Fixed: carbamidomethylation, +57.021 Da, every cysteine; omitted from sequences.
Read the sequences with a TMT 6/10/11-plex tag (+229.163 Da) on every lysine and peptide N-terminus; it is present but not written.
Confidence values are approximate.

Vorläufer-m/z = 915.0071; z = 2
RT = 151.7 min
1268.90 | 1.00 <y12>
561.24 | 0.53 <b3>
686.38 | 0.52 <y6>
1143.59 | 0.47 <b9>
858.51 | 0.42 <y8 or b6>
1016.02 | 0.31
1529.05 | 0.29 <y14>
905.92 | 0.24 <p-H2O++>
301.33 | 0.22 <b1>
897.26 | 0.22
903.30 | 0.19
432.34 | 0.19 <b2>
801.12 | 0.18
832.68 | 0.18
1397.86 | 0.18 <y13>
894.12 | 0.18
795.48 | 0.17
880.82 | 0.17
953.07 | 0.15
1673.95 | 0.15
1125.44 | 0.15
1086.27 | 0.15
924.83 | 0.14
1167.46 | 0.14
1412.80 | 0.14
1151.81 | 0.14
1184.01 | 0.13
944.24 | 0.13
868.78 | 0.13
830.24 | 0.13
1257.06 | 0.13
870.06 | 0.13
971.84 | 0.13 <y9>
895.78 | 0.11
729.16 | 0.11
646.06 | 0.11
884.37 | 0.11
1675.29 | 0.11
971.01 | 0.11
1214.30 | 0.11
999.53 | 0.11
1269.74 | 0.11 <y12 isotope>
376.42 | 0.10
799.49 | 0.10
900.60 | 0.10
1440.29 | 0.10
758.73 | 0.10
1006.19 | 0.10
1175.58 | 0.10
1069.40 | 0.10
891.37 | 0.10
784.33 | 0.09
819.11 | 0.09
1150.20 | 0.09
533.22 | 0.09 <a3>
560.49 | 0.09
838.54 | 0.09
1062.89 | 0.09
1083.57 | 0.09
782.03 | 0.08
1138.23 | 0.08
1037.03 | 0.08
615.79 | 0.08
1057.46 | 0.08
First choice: AMEPAELGDLIATLR
Estimated confidence: near certain
PTMs: only the fixed ones
Calculated mass: 1827.9967 Da
Explained intensity: 41%
Bond coverage: 5 of 14
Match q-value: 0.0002
From protein: Conserved oligomeric Golgi complex subunit 8 (PAPYR_9072, A0ABQ8U977)
Taxon: Paratrimastix pyriformis
Measured neutral mass: 1828.000 Da
Order not shown by the fragments: P4-E6, L7-D9, L10-R15

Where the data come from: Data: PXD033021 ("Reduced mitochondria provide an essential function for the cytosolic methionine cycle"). Sample from Paratrimastix pyriformis. enzyme=trypsin. Instrument: Orbitrap Fusion; fragmentation: CID. MS2 resolution: low (0.5 m/z tolerance).